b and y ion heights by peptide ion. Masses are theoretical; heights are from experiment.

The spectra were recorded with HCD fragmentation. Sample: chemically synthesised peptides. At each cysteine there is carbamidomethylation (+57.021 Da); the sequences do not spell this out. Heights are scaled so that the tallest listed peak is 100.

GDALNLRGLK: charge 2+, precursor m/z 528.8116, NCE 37
mass=147.113, height=23 <y1>
mass=173.056, height=27 <b2>
mass=244.093, height=65 <b3>
mass=260.197, height=3 <y2>
mass=293.705, height=1 <y5²⁺>
mass=317.218, height=8 <y3>
mass=350.727, height=7 <y6²⁺>
mass=357.177, height=3 <b4>
mass=370.706, height=1 <b7²⁺>
mass=407.269, height=20 <y7²⁺>
mass=442.787, height=29 <y8²⁺>
mass=471.220, height=1 <b5>
mass=473.319, height=13 <y4>
mass=500.301, height=6 <y9²⁺>
mass=584.304, height=1 <b6>
mass=586.404, height=25 <y5>
mass=700.446, height=100 <y6>
mass=740.405, height=4 <b7>
mass=797.426, height=6 <b8>
mass=813.531, height=32 <y7>
mass=884.568, height=14 <y8>
mass=910.510, height=5 <b9>
mass=999.595, height=1 <y9>

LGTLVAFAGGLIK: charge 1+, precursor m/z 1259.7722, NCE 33
mass=147.113, height=17 <y1>
mass=171.113, height=8 <b2>
mass=260.197, height=33 <y2>
mass=272.160, height=61 <b3>
mass=373.281, height=11 <y3>
mass=385.245, height=44 <b4>
mass=430.302, height=38 <y4>
mass=484.313, height=26 <b5>
mass=487.324, height=99 <y5>
mass=555.350, height=33 <b6>
mass=558.361, height=100 <y6>
mass=702.419, height=22 <b7>
mass=705.429, height=88 <y7>
mass=773.456, height=16 <b8>
mass=776.466, height=86 <y8>
mass=830.477, height=7 <b9>
mass=875.535, height=29 <y9>
mass=887.499, height=37 <b10>
mass=988.619, height=9 <y10>
mass=1000.583, height=25 <b11>
mass=1089.667, height=6 <y11>
mass=1113.667, height=6 <b12>
mass=1146.688, height=7 <y12>

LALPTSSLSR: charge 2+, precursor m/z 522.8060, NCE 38
mass=175.119, height=11 <y1>
mass=185.128, height=50 <b2>
mass=375.235, height=2 <y3>
mass=747.400, height=5 <y7>
mass=860.484, height=100 <y8>
mass=931.521, height=48 <y9>

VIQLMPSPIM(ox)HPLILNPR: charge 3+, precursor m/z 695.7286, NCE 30
mass=175.119, height=5 <y1>
mass=213.160, height=18 <b2>
mass=272.172, height=5 <y2>
mass=341.218, height=48 <b3>
mass=386.215, height=2 <y3>
mass=411.763, height=2 <y7²⁺>
mass=454.302, height=20 <b4>
mass=499.299, height=2 <y4>
mass=553.811, height=5 <y9²⁺>
mass=585.343, height=2 <b5>
mass=612.383, height=2 <y5>
mass=658.879, height=42 <y11²⁺>
mass=702.395, height=11 <y12²⁺>
mass=750.921, height=100 <y13²⁺>
mass=816.442, height=30 <y14²⁺>
mass=822.520, height=29 <y7>
mass=872.984, height=9 <y15²⁺>
mass=937.013, height=2 <y16²⁺>
mass=959.578, height=12 <y8>
mass=1106.614, height=5 <y9>

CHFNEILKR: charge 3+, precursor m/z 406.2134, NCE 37
mass=175.119, height=88 <y1>
mass=208.653, height=4 <y3²⁺>
mass=265.195, height=2 <y4²⁺>
mass=298.097, height=73 <b2>
mass=303.214, height=43 <y2>
mass=329.716, height=1 <y5²⁺>
mass=344.629, height=1 <b5²⁺>
mass=386.737, height=1 <y6²⁺>
mass=416.298, height=100 <y3>
mass=445.165, height=32 <b3>
mass=460.272, height=1 <y7²⁺>
mass=528.801, height=1 <y8²⁺>
mass=529.382, height=20 <y4>
mass=559.208, height=18 <b4>
mass=658.425, height=7 <y5>
mass=688.251, height=13 <b5>
mass=772.468, height=7 <y6>
mass=801.335, height=1 <b6>
mass=919.536, height=3 <y7>

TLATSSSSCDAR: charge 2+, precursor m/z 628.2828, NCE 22
mass=215.139, height=83 <b2>
mass=246.156, height=9 <y2>
mass=286.176, height=45 <b3>
mass=387.224, height=29 <b4>
mass=474.256, height=7 <b5>
mass=521.214, height=54 <y4>
mass=521.217, height=54 <y10²⁺>
mass=561.288, height=8 <b6>
mass=608.246, height=16 <y5>
mass=695.278, height=33 <y6>
mass=782.310, height=46 <y7>
mass=869.342, height=62 <y8>
mass=970.389, height=68 <y9>
mass=1010.410, height=8 <b10>
mass=1041.427, height=100 <y10>

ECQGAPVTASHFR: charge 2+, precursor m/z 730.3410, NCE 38
mass=175.119, height=9 <y1>
mass=290.081, height=13 <b2>
mass=322.187, height=7 <y2>
mass=359.685, height=1 <y6²⁺>
mass=409.219, height=1 <y7²⁺>
mass=418.139, height=3 <b3>
mass=457.746, height=5 <y8²⁺>
mass=459.246, height=6 <y3>
mass=475.161, height=3 <b4>
mass=493.264, height=1 <y9²⁺>
mass=546.198, height=1 <b5>
mass=546.278, height=9 <y4>
mass=617.315, height=10 <y5>
mass=718.363, height=23 <y6>
mass=817.432, height=6 <y7>
mass=843.367, height=1 <b8>
mass=914.484, height=100 <y8>
mass=985.521, height=8 <y9>
mass=1042.543, height=24 <y10>
mass=1170.601, height=8 <y11>

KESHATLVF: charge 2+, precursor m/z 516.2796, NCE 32
mass=166.086, height=100 <y1>
mass=265.155, height=22 <y2>
mass=327.664, height=33 <b6²⁺>
mass=345.177, height=3 <b3>
mass=384.206, height=56 <b7²⁺>
mass=433.740, height=17 <b8²⁺>
mass=482.236, height=8 <b4>
mass=553.273, height=7 <b5>
mass=654.321, height=32 <b6>
mass=767.405, height=77 <b7>
mass=866.473, height=29 <b8>

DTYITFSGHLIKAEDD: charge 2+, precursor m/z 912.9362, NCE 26
mass=134.045, height=6 <y1>
mass=217.082, height=16 <b2>
mass=249.072, height=22 <y2>
mass=378.114, height=9 <y3>
mass=380.145, height=100 <b3>
mass=449.151, height=25 <y4>
mass=493.229, height=42 <b4>
mass=499.251, height=2 <y9²⁺>
mass=577.246, height=97 <y5>
mass=594.277, height=32 <b5>
mass=616.301, height=10 <y11²⁺>
mass=666.825, height=38 <y12²⁺>
mass=688.864, height=2 <b12²⁺>
mass=690.330, height=30 <y6>
mass=723.367, height=52 <y13²⁺>
mass=724.383, height=41 <b13²⁺>
mass=741.345, height=6 <b6>
mass=788.904, height=74 <b14²⁺>
mass=803.415, height=24 <y7>
mass=804.899, height=48 <y14²⁺>
mass=828.377, height=6 <b7>
mass=846.417, height=79 <b15²⁺>
mass=855.423, height=26 <y15²⁺>
mass=940.473, height=18 <y8>
mass=997.495, height=32 <y9>
mass=1022.458, height=20 <b9>
mass=1084.527, height=58 <y10>
mass=1135.542, height=32 <b10>
mass=1231.595, height=42 <y11>
mass=1248.626, height=54 <b11>
mass=1332.643, height=65 <y12>
mass=1376.721, height=12 <b12>
mass=1445.727, height=6 <y13>
mass=1447.758, height=3 <b13>

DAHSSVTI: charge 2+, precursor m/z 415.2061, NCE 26
mass=132.102, height=100 <y1>
mass=233.150, height=75 <y2>
mass=324.130, height=18 <b3>
mass=349.659, height=17 <b7²⁺>
mass=411.162, height=19 <b4>
mass=498.194, height=24 <b5>
mass=597.263, height=50 <b6>
mass=698.310, height=46 <b7>

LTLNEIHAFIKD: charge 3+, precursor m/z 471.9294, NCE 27
mass=134.045, height=17 <y1>
mass=215.139, height=49 <b2>
mass=262.140, height=39 <y2>
mass=365.698, height=5 <y6²⁺>
mass=375.224, height=10 <y3>
mass=422.240, height=7 <y7²⁺>
mass=486.761, height=5 <y8²⁺>
mass=522.292, height=8 <y4>
mass=543.783, height=50 <y9²⁺>
mass=593.329, height=17 <y5>
mass=600.325, height=100 <y10²⁺>
mass=650.848, height=73 <y11²⁺>
mass=730.388, height=21 <y6>
mass=843.472, height=19 <y7>
mass=972.515, height=9 <y8>
mass=1039.557, height=13 <b9>
mass=1086.558, height=19 <y9>

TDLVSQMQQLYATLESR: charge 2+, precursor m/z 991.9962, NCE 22
mass=175.119, height=11 <y1>
mass=217.082, height=4 <b2>
mass=262.151, height=46 <y2>
mass=330.166, height=87 <b3>
mass=391.194, height=56 <y3>
mass=429.234, height=62 <b4>
mass=504.278, height=49 <y4>
mass=516.266, height=20 <b5>
mass=605.325, height=72 <y5>
mass=644.325, height=27 <b6>
mass=670.337, height=3 <y11²⁺>
mass=676.362, height=100 <y6>
mass=734.367, height=5 <y12²⁺>
mass=775.365, height=39 <b7>
mass=777.883, height=28 <y13²⁺>
mass=827.417, height=22 <y14²⁺>
mass=839.426, height=98 <y7>
mass=883.959, height=18 <y15²⁺>
mass=903.424, height=25 <b8>
mass=941.472, height=3 <y16²⁺>
mass=952.510, height=48 <y8>
mass=1031.483, height=25 <b9>
mass=1080.568, height=48 <y9>
mass=1144.567, height=44 <b10>
mass=1208.627, height=65 <y10>
mass=1307.630, height=28 <b11>
mass=1339.667, height=55 <y11>
mass=1378.667, height=21 <b12>
mass=1467.726, height=25 <y12>
mass=1479.715, height=12 <b13>
mass=1554.758, height=85 <y13>
mass=1592.799, height=4 <b14>
mass=1653.827, height=3 <y14>
mass=1721.841, height=7 <b15>